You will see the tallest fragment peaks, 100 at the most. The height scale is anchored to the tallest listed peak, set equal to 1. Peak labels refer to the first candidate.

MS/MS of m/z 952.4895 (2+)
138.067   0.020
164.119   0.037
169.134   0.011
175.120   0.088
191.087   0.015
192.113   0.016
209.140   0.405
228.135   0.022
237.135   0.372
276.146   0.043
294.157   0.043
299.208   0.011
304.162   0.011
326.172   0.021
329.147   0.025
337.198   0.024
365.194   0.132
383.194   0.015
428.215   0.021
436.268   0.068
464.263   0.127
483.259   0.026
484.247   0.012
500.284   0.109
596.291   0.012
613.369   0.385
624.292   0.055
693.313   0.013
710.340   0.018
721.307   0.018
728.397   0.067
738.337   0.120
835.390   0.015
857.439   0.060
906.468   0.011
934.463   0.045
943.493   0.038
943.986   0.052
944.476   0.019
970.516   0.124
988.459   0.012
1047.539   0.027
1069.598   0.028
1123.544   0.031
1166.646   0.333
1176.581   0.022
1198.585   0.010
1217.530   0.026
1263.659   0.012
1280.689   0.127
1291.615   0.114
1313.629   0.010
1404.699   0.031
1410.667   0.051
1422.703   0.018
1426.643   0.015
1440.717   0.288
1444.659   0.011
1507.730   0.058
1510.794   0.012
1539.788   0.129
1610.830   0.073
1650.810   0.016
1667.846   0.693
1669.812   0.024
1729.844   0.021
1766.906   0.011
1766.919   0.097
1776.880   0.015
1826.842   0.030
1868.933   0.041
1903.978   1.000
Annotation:
precursor: 1903.978
y(15): 1667.846
a(2): 209.140
y(5): 613.369
b(2): 237.135
y(10): 1166.646
y(12): 1440.717
b(4): 365.194
y(13): 1539.788
b(5): 464.263
y(11): 1280.689
y(8): 970.516
b(7): 738.337
b(12): 1291.615
y(4): 500.284
y(1): 175.120
y(14): 1610.830
a(5): 436.268
y(6): 728.397
y(7): 857.439
b(6): 624.292
precursor-NH3^2: 943.986
b(9): 934.463
b(3)-H2O: 276.146
b(3): 294.157
precursor-H2O^2: 943.493
b(13): 1404.699
y(9): 1069.598
b(10): 1047.539
y(4)-NH3: 483.259
a(4): 337.198
internal-VGA: 228.135
b(11): 1176.581
internal-DLP: 326.172
y(12)-H2O: 1422.703
a(7): 710.340
b(7)-NH3: 721.307
y(15)-NH3: 1650.810
b(8): 835.390
y(11)-NH3: 1263.659
y(2): 304.162
a(9): 906.468
y(16): 1766.906
Possible identities:
- HVGAVC[Carbamidomethyl]NPVLEDLPVER | 0.99
Modified residues: carbamidomethylation on C6; Calculated mass: 1902.9622 Da; Precursor mass error: +1.2 ppm; Bonds covered: 15 of 16; Taxon: Streptomyces rimosus; Residues the ladder does not order: P14-V15

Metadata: Taxon: Streptomyces rimosus subsp. rimosus. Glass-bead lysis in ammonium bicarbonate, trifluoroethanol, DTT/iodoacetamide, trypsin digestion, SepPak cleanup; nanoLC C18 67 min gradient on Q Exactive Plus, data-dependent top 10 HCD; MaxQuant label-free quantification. Proteins were proteolysed with trypsin. Fragments with a clear isotope pattern were recalculated as singly charged ions.